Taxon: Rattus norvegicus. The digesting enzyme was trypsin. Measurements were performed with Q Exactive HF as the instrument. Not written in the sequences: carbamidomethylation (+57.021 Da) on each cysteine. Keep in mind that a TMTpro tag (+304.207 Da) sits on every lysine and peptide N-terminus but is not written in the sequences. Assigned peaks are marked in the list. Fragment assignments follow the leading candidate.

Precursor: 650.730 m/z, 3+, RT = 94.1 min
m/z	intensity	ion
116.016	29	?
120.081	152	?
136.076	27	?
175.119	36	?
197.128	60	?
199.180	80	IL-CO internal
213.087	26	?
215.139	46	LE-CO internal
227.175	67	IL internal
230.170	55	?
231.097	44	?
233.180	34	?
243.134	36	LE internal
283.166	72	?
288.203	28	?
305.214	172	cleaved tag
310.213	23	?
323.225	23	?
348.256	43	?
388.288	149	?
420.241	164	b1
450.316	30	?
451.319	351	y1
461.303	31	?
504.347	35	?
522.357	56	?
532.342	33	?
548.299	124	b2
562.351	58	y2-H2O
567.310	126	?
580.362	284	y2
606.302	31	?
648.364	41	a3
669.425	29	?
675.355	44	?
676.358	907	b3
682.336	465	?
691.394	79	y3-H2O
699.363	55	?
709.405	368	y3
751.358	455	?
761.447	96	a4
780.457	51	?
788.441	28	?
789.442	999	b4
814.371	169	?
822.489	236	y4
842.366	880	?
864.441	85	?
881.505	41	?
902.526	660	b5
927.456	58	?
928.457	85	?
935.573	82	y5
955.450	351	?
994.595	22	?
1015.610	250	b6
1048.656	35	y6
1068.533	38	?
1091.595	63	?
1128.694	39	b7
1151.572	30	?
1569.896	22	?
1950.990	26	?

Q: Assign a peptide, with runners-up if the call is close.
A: DQQILLLLEEK 0.99

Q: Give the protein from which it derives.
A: A-kinase anchor protein 13 (Akap13, F1M3G7), residues 2316 to 2326.

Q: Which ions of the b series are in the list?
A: b1, b2, b3, b4, b5, b6 and b7.

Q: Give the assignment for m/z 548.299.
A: You are looking at b2 at m/z 548.299, which corresponds to the first 2 residues (DQ), charge 1+.